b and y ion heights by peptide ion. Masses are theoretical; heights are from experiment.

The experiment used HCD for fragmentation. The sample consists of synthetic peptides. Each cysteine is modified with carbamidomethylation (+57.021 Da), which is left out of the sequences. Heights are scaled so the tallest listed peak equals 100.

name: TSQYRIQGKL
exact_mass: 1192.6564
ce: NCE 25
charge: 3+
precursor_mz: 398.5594
mass/charge    Intensity      label
--------------------------------------------
132.102        7              y1+
189.087        19             b2+
260.197        4              y2+
317.218        6              y3+
357.735        4              y6++
439.266        40             y7++
445.277        2              y4+
503.296        72             y8++
531.788        2              b9++
546.812        100            y9++
877.525        4              y7+

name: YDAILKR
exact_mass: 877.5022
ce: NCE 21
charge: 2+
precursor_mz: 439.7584
mass/charge    Intensity      label
--------------------------------------------
175.119        12             y1+
279.098        56             b2+
300.713        100            y5++
303.214        12             y2+
350.135        31             b3+
358.227        31             y6++
416.298        38             y3+
463.219        6              b4+
529.382        19             y4+
600.419        44             y5+
715.446        19             y6+

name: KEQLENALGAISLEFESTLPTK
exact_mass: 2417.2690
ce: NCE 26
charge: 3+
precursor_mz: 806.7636
mass/charge    Intensity      label
--------------------------------------------
147.113        10             y1+
248.160        7              y2+
258.145        1              b2+
345.213        100            y3+
386.203        3              b3+
407.209        5              b7++
458.297        29             y4+
461.748        1              y8++
463.751        4              b8++
492.261        14             b9++
499.287        3              b4+
527.780        29             b10++
559.345        10             y5+
582.811        2              y10++
584.322        11             b11++
626.327        2              y11++
627.838        23             b12++
628.330        19             b5+
646.377        29             y6+
682.869        3              y12++
684.380        4              b13++
742.373        4              b6+
748.901        14             b14++
775.420        29             y7+
813.410        16             b7+
822.436        6              b15++
886.957        11             b16++
922.488        65             y8+
926.494        21             b8+
930.473        3              b17++
980.997        3              b18++
983.516        17             b9+
1037.539       5              b19++
1051.531       54             y9+
1054.553       66             b10+
1164.615       24             y10+
1167.637       29             b11+
1251.647       57             y11+
1254.669       10             b12+
1364.731       7              y12+
1367.753       5              b13+
1435.768       1              y13+
1492.789       6              y14+
1496.796       5              b14+

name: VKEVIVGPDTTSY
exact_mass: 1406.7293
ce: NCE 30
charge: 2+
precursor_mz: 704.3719
mass/charge    Intensity      label
--------------------------------------------
182.081        58             y1+
228.171        22             b2+
269.113        100            y2+
357.213        25             b3+
370.161        9              y3+
456.282        39             b4+
569.366        62             b5+
668.434        77             b6+
683.288        23             y6+
725.456        13             b7+
740.310        67             y7+
839.378        34             y8+
937.535        10             b9+
952.462        9              y9+
1038.583       11             b10+
1139.631       20             b11+
1226.663       9              b12+

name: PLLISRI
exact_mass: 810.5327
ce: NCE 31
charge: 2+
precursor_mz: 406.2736
mass/charge    Intensity      label
--------------------------------------------
211.144        27             b2+
288.203        1              y2+
324.228        6              b3+
375.235        18             y3+
488.319        59             y4+
601.403        100            y5+
714.487        50             y6+

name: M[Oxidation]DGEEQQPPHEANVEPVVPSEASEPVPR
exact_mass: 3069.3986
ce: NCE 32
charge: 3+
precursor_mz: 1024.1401
mass/charge    Intensity      label
--------------------------------------------
175.119        1              y1+
263.070        11             b2+
272.172        5              y2+
320.091        4              b3+
449.134        9              b4+
468.293        17             y4+
534.770        13             y10++
578.176        6              b5+
583.233        2              b10++
584.304        3              y11++
597.336        2              y5+
682.364        2              y13++
684.367        6              y6+
706.235        5              b6+
740.294        4              b13++
755.405        10             y7+
789.828        3              b14++
834.293        12             b7+
854.349        4              b15++
884.447        5              y8+
902.876        1              b16++
952.410        1              b17++
971.479        13             y9+
1068.532       100            y10+
1070.537       22             y20++
1119.063       8              y21++
1167.600       13             y11+
1266.669       3              y12+
1294.500       1              b11+
1363.722       30             y13+
1492.764       5              y14+
1591.833       1              y15+
1707.692       4              b15+